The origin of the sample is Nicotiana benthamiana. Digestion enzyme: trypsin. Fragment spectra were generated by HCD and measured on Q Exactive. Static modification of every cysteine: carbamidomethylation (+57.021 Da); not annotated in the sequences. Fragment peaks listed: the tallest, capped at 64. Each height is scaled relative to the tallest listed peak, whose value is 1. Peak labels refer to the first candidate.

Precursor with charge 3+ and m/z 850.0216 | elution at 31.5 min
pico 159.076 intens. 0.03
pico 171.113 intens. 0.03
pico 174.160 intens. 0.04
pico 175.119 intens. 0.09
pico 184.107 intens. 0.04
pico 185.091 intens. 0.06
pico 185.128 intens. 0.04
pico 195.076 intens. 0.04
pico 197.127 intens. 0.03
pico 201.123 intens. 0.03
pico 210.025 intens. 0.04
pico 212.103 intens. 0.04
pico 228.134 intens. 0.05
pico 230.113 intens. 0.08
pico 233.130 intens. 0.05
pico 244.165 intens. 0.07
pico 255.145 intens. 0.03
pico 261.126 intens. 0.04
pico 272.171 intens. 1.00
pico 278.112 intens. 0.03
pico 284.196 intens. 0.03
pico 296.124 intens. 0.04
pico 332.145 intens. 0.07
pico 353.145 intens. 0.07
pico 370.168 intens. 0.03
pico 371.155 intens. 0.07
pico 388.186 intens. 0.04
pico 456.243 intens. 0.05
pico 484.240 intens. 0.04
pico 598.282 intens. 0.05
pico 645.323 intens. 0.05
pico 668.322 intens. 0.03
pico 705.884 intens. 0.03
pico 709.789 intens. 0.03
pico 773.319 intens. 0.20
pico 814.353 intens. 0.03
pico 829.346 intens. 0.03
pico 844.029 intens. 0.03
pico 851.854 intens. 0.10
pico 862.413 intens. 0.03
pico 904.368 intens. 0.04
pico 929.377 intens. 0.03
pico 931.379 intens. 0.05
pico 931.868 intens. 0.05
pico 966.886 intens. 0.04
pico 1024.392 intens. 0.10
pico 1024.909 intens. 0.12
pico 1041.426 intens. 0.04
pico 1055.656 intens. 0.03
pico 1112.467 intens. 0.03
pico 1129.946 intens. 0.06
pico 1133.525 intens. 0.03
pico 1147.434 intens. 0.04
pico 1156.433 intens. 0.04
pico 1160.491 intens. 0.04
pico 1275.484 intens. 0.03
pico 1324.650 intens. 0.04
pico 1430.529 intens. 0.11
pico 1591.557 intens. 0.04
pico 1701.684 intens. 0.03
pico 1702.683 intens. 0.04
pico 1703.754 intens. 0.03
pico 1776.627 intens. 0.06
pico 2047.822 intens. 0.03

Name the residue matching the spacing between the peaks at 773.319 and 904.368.
Observed 131.049, residue mass 131.040, matched to methionine (M).

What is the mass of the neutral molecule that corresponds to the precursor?
In daltons, 2547.043, from (m/z − 1.00728) × 3.

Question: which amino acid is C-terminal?
R, that is, arginine.

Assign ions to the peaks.
272.171 is y2; 773.319 is y6; 1024.392 is y17^2; 175.119 is y1; 230.113 is b2; 371.155 is b4-NH3; 1129.946 is b20-H2O^2; 931.379 is y15^2; 598.282 is b6-H2O; 212.103 is b2-H2O; 904.368 is y7; 1041.426 is y8; 1702.683 is y14 iso1; 1156.433 is y9; 966.886 is y16^2; 388.186 is b4; 484.240 is b5-NH3; 1701.684 is y14; 1112.467 is b11-H2O; 709.789 is y11^2; 255.145 is y2-NH3; 844.029 is precursor-H2O^3; 2047.822 is y17; 829.346 is b8-H2O; 814.353 is b15-NH3^2; 370.168 is b4-H2O; 159.076 is internal TG; 171.113 is internal GI

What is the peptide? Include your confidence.
QTTGIDACPADYVDHMPCEDPR
P(correct): 0.99
Not ruled out: none

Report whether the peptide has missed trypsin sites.
Zero missed sites.